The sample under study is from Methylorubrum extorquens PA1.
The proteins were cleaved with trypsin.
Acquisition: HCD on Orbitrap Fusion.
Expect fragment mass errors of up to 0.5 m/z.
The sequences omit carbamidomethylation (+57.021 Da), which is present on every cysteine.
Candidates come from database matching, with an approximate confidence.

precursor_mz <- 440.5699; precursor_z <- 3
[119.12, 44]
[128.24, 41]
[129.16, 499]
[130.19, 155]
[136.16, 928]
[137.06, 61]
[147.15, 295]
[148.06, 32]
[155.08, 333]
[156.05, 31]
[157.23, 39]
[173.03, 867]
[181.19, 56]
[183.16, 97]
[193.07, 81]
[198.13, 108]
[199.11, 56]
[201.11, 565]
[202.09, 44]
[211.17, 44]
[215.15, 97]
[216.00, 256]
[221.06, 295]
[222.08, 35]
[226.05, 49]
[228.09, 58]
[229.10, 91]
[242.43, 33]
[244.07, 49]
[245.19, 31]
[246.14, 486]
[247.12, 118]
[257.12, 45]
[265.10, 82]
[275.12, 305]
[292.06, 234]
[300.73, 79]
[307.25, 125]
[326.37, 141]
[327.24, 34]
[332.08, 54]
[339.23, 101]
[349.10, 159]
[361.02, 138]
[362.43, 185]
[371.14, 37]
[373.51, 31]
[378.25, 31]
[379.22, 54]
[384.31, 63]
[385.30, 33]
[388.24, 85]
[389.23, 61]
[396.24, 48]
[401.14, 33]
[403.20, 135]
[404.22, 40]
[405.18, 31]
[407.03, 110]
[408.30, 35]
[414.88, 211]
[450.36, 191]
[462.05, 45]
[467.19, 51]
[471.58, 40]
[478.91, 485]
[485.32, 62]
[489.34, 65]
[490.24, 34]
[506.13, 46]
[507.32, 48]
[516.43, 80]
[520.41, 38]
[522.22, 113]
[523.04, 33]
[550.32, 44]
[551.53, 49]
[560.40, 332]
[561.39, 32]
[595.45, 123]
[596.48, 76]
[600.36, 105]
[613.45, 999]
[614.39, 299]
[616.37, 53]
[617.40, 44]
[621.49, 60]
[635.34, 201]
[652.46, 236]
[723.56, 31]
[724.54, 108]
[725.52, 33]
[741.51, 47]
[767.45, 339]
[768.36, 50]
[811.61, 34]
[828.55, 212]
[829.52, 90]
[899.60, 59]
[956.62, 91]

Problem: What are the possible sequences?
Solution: AEYGASQPLKGAK
ID confidence: confident, 99%
Other contenders: nothing close

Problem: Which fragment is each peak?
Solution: y1-H2O at 129.16, Y immonium at 136.16, y1 at 147.15, a2 at 173.03, b2 at 201.11, y3 at 275.12, y6²⁺ at 307.25, y4 or b4-H2O at 403.20, y8²⁺ at 414.88, y9²⁺ or b9-H2O²⁺ at 450.36, y10²⁺ at 478.91, y5 at 516.43, y11²⁺ at 560.40, y6 at 613.45, y6 13C at 614.39, y7 at 741.51, y8 at 828.55, y8 13C at 829.52, y9 at 899.60, y10 at 956.62

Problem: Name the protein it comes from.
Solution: Adenosylhomocysteinase (ahcY, A9VYP7), residues 37 to 49.